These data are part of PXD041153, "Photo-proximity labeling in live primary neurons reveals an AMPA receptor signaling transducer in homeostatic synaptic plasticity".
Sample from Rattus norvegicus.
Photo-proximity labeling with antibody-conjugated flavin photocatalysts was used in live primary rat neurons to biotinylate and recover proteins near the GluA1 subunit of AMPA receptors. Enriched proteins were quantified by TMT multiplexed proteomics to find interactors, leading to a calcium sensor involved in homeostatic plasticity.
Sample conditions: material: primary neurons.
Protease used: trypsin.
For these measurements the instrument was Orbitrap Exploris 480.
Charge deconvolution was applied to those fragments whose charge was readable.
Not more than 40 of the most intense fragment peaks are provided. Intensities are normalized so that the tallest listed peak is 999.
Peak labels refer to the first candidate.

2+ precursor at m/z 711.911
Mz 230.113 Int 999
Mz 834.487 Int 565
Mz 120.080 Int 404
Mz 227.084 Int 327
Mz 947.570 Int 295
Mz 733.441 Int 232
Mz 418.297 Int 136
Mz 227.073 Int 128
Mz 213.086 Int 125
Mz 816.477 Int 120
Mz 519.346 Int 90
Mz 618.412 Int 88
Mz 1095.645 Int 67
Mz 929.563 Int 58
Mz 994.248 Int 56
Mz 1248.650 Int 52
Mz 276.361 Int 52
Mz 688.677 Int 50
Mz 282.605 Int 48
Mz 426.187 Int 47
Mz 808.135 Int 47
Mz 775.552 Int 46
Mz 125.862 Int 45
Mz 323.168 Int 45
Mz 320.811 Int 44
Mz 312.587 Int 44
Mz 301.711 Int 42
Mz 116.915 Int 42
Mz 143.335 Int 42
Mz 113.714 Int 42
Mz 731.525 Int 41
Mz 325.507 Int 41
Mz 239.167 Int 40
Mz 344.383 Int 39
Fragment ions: 230.113 [y2], 834.487 [b5], 120.080 [Imm-F], 947.570 [b6], 733.441 [b4], 418.297 [b1], 213.086 [y2-NH3], 816.477 [b5-H2O], 519.346 [b2], 618.412 [b3], 929.563 [b6-H2O]
Ranking:
* (tmtpro)-LTVDTIFVPN (99%)
Mods: a TMTpro tag on the N-terminus
Elemental formula: C60[13C]7H108N12[15N]2O19
Matched intensity: 69%
Backbone bonds with an ion: 7 of 9
Protein: Non-selective voltage-gated ion channel VDAC3 (Vdac3, Q9R1Z0)
Protein's organism: Rattus norvegicus
Termini: one end was not made by the enzyme